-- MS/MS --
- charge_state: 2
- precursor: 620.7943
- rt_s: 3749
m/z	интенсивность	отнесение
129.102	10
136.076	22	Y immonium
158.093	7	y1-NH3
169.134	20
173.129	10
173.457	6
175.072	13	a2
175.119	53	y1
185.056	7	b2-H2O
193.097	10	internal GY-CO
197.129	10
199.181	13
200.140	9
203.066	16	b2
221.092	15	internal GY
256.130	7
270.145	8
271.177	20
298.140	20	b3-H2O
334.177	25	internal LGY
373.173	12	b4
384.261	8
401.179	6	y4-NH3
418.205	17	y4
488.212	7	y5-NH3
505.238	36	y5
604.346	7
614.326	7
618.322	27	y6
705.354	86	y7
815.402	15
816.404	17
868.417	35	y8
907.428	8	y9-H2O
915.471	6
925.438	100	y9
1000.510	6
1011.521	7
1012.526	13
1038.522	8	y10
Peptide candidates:
1) DSLGYSLSGGER [99%]
Calculated mass: 1239.5731 Da | Bonds covered: 8 of 11 | Source protein: ABC transporter, ATP-binding protein (HMPREF0397_0631, D5RBP6) | Residues: 131-142 | Protein's organism: Fusobacterium nucleatum | Order not fixed by the main ion series: D1-S2, G9-E11

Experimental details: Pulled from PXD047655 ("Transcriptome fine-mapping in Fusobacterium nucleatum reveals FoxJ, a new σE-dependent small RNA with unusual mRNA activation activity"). The material is from Fusobacterium nucleatum subsp. nucleatum ATCC 23726. Conditions of this sample: strain: ATCC 23726; material: cells; genome: NZ_CP028109.1. The protein sample was treated with trypsin for digestion. Fragmentation by HCD; spectra measured on Orbitrap Fusion.